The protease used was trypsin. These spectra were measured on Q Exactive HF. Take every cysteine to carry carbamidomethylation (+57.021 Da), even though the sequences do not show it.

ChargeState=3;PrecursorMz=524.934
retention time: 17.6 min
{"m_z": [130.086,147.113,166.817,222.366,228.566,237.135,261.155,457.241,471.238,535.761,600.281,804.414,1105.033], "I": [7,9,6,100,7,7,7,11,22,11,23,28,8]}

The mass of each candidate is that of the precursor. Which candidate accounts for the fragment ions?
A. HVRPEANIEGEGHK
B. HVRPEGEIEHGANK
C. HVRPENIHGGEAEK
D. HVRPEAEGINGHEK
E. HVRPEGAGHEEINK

Option E: HVRPEGAGHEEINK.

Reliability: near certain, 99%
Peaks accounted for: y1 at 147.113 | y2 at 261.155 | b2 at 237.135 | b8 at 804.414 | b9++ at 471.238 | b10++ at 535.761 | b11++ at 600.281 | y1-NH3 at 130.086